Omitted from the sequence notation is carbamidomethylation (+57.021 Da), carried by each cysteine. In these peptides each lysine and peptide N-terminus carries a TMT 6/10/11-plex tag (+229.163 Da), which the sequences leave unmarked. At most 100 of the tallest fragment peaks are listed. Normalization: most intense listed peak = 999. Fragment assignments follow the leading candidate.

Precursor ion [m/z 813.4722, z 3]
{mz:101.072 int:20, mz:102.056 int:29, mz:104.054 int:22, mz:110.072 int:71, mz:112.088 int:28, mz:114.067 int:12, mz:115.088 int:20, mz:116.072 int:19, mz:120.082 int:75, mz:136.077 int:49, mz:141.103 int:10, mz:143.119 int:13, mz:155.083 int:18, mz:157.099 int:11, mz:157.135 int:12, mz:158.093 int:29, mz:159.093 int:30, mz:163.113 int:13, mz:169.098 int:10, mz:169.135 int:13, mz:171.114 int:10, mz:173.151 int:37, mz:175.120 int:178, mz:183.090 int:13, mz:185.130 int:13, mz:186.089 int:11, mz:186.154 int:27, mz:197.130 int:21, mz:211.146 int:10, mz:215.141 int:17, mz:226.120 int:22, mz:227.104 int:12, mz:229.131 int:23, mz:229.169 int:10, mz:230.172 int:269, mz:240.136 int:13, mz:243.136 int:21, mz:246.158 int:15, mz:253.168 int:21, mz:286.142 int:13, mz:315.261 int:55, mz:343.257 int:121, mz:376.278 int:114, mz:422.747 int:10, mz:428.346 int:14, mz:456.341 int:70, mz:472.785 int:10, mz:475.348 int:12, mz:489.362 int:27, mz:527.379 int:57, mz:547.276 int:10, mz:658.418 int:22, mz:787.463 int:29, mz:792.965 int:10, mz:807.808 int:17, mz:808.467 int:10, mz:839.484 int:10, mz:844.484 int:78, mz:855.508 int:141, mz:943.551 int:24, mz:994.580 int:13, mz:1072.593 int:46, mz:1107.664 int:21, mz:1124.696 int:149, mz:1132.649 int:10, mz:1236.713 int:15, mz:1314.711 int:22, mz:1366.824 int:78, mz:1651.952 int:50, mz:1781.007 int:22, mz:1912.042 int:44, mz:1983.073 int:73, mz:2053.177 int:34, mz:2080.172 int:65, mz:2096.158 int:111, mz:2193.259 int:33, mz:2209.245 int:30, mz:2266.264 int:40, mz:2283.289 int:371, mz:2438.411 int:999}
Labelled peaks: y1 at 175.120 | y2 at 246.158 | y9 at 855.508 | y11 at 1124.696 | y13 at 1366.824 | y16 at 1651.952 | y17 at 1781.007 | y18 at 1912.042 | y19 at 1983.073 | y20 at 2096.158 | b1 at 343.257 | b2 at 456.341 | b3 at 527.379 | b4 at 658.418 | b5 at 787.463 | b6 at 844.484 | b7 at 943.551 | b8 at 1072.593 | b10 at 1314.711 | b18 at 2080.172 | b19 at 2193.259 | b20²⁺ at 1132.649 | y1-NH3 at 158.093 | y2-NH3 at 229.131 | y10-NH3 at 994.580 | y11-NH3 at 1107.664 | y12-NH3 at 1236.713 | a1 at 315.261 | a2 at 428.346 | p-NH3³⁺ at 807.808 | p at 2438.411 | int(PGA) at 226.120 | int(EGV) at 286.142 | Imm-E at 102.056 | Imm-M at 104.054 | Imm-R-NH3 at 112.088 | tag ion at 230.172
Sequences that fit:
- LLAMEGVELEIRPGALSAIAR (0.99)
Chemical formula: C105[13C]4H189N28[15N]O31S
Share of listed intensity explained: 69%
Bond coverage: 13 of 20
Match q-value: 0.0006
Protein match: ATP-dependent Clp protease ATP-binding subunit ClpX (clpX, Q0KBK3)
Position in protein: 341-361
Measured neutral mass: 2437.395 Da

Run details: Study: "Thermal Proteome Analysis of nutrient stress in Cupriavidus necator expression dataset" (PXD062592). Material from Cupriavidus necator H16 was analysed. Sample details: strain: H16; material: cells. Protease for the digest: trypsin. Instrument for these spectra: Q Exactive. Note that fragments of known charge are reported as if singly charged.